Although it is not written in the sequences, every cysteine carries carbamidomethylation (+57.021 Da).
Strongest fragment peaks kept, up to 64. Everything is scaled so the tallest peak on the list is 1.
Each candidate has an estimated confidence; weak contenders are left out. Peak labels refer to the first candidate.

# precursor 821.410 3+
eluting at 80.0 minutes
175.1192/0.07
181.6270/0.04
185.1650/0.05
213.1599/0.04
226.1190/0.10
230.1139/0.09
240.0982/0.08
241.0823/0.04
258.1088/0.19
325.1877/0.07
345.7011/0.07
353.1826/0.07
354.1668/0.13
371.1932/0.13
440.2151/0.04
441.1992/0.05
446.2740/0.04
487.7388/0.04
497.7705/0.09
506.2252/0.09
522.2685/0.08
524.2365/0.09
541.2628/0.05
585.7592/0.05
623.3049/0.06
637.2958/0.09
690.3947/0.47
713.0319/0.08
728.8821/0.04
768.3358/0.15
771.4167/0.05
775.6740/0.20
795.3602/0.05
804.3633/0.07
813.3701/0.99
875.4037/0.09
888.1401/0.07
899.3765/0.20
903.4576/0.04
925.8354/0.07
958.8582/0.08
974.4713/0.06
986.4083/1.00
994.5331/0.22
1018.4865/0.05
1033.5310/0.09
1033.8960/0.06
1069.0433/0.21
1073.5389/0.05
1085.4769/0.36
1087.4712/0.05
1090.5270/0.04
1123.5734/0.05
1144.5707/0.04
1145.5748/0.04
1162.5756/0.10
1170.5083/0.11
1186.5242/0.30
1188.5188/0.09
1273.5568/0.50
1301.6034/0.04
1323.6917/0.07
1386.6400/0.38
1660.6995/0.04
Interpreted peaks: 446.2740 (y3), 487.7388 (b9 2+), 875.4037 (b8), 903.4576 (y8), 974.4713 (b9), 1018.4865 (y9), 1073.5389 (b10), 1144.5707 (b11), 1145.5748 (b11 M+1), 1301.6034 (y12-NH3)
Plausible peptides:
* NRAPTGYDVVAQTADGVDADLWK	0.90
Elemental formula: C107H164N30O37 | Share of listed intensity explained: 6% | Cleavages seen: 7 of 22 | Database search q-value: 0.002 | Neutral mass: 2461.208 Da | Residues the ladder does not order: N1-D8, Q12-A14, G16-D20, L21-K23
Apparently also in the isolation window: QELSTVSMMDEFAR/2 at m/z 822.38, with 175.1192 (y1), 258.1088 (b2), 371.1932 (b3), 522.2685 (y4), 637.2958 (y5), 768.3358 (y6), 899.3765 (y7), 986.4083 (y8), 1085.4769 (y9), 1186.5242 (y10), 1273.5568 (y11), 1386.6400 (y12)

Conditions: The material is from Cricetulus griseus. Recorded for this sample: strain: CHO-K1GS (non-antibody producing); material: cell pellet; medium: CD FortiCHO with 4 mM L-glutamine; treatment: cycloheximide before harvest; dose: 100 µg/ml for 5 min; time: 96 h (exponential phase). The enzyme used for digestion was trypsin. Spectra from Orbitrap Eclipse, fragmentation method HCD.